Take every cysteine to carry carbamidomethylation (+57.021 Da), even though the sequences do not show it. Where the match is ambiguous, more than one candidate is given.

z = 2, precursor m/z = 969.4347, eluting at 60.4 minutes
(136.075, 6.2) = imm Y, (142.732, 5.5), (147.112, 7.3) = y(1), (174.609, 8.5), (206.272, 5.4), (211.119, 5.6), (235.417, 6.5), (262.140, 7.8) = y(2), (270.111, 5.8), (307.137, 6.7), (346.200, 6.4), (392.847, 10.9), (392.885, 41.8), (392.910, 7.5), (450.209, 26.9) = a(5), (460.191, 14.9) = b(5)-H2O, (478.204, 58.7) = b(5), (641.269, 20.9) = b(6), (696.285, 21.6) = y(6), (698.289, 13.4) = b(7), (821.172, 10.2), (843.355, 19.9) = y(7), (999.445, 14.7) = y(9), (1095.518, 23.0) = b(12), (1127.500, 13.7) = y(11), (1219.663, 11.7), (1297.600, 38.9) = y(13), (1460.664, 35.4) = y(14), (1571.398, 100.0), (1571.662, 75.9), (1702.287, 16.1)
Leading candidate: AN[Ammonia-loss]ATHYGLGAGVFTSDMDK
Assignment confidence: more likely than not, 70%
Measured neutral mass: 1936.855 Da

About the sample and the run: Sample source (organism): Schistosoma mansoni. Recorded for this sample: material: esophageal fragment of adult worm; time: adult, 45 days after mouse infection. The digesting enzyme was trypsin. These spectra were measured on Q Exactive HF.